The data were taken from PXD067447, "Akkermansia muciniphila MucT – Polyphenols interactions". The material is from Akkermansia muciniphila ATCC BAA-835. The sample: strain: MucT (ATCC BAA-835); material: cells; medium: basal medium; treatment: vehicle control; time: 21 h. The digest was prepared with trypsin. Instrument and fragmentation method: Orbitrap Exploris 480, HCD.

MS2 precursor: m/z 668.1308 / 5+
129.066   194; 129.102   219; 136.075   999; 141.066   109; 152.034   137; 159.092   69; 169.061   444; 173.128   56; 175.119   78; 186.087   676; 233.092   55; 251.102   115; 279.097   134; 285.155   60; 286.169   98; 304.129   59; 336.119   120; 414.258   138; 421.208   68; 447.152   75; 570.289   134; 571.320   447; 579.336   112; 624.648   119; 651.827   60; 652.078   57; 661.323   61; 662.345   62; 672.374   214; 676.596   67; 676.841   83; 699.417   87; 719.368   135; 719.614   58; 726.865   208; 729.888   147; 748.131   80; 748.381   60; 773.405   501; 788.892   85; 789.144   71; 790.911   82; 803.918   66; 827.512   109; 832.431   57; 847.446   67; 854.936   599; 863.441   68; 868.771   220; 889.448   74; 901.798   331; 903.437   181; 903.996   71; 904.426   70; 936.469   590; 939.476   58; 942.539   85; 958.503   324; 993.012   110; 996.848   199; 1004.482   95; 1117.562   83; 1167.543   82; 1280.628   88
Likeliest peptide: GQYDGLVYRDNALYYSDWSKDKKPEAVR
How sure: secure
PTMs: none
Matched intensity: 66%
Bond coverage: 17 of 27
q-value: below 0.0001
Organism: Akkermansia muciniphila
Observed mass: 3335.618 Da
Stretches of unproven order: G1-Q2, Y3-G5, Y8-D10, N11-A12, S19-K20, P24-V27
Identified fragments: 136.075 -> immonium Y, 159.092 -> immonium W, 169.061 -> b2-NH3, 175.119 -> y1, 186.087 -> b2, 233.092 -> YS-H2O internal, 251.102 -> YS internal, 279.097 -> YD internal, 336.119 -> YDG internal, 414.258 -> y7²⁺, 447.152 -> b4-NH3, 570.289 -> y14³⁺, 571.320 -> y5, 579.336 -> y10²⁺, 624.648 -> y15³⁺, 662.345 -> y16³⁺, 672.374 -> y11²⁺, 699.417 -> y6, 729.888 -> y12²⁺, 773.405 -> y13²⁺, 827.512 -> y7, 854.936 -> y14²⁺, 868.771 -> y21³⁺, 901.798 -> y22³⁺, 936.469 -> y15²⁺, 939.476 -> y23³⁺, 942.539 -> y8, 993.012 -> y16²⁺, 1167.543 -> b10